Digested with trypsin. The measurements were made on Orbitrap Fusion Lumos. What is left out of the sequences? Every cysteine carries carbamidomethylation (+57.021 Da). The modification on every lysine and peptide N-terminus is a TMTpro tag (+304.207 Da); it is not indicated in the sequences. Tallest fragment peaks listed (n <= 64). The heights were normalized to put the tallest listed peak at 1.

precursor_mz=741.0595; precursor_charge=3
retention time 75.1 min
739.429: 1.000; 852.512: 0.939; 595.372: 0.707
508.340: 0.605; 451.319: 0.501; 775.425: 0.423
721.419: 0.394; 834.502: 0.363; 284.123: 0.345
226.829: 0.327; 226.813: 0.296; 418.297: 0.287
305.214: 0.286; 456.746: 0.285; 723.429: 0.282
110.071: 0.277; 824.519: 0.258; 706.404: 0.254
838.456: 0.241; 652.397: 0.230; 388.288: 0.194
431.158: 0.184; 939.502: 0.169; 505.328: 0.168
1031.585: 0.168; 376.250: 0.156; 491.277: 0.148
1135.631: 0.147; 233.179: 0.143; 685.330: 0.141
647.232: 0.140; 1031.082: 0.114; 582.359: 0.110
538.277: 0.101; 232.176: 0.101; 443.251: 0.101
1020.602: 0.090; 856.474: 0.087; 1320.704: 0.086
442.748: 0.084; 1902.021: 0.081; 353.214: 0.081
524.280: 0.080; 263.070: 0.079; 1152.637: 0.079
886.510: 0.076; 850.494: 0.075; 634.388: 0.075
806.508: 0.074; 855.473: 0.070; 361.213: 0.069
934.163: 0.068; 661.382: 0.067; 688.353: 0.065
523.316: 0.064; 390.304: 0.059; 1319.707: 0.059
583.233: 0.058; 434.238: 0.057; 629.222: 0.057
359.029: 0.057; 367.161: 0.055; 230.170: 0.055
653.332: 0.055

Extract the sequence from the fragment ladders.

The neutral mass is 2220.157 Da for the 3+ precursor at m/z 741.0595.

y ions: C-terminus first, starting mass water plus a proton (19.018):
y1 451.319: +432.301 = K(+304.21)
y2 508.340: +57.021 = G
y3 595.372: +87.032 = S
y4 723.429: +128.057 = Q
y5 838.456: +115.027 = D
y6 939.502: +101.046 = T
Gap from the last y ion to MH+: 1281.66 = a stretch that the mass alone does not identify

Reading the b ions from the N-terminus, with a proton (1.007) as the start:
b1 418.297: +417.290 = L/I with the terminal +304.21
b2 505.328: +87.031 = S
b3 652.397: +147.069 = F
b4 739.429: +87.032 = S
b5 852.512: +113.083 = L/I
b7 1020.602: +168.090 = a mass that would fit A + P
b8 1135.631: +115.029 = D

From b 1135.631, y 939.502 and the neutral mass: 147.04 = M(+15.99)

That gives LSFSL[168.090]DM[+15.9949]TDQSGK; these steps do not settle the rest. Leu and Ile weigh the same, so both are written L.

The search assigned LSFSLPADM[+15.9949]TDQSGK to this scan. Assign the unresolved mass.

PA accounts for the 168.090 gap (calc. 168.090).
Whole peptide: calculated 2220.159 Da, measured 2220.157.

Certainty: 99%
Marked peaks:
y1: 451.319
y2: 508.340
y3: 595.372
y4: 723.429
y5: 838.456
y6: 939.502
y10(2+): 685.330
b1: 418.297
b2: 505.328
b3: 652.397
b4: 739.429
b5: 852.512
b7: 1020.602
b8: 1135.631
y4-NH3: 706.404
y4-H2O(2+): 353.214
y10-CH4SO(2+): 653.332
b3-H2O: 634.388
b4-H2O: 721.419
b5-H2O: 834.502
b10-CH4SO: 1319.707
a1: 390.304
a5: 824.519
internal DM[+15.9949]: 263.070
internal PAD: 284.123
internal PADM[+15.9949]: 431.158
internal PADM[+15.9949]TD: 647.232
tag ion: 305.214
b10-CH4SO isotope: 1320.704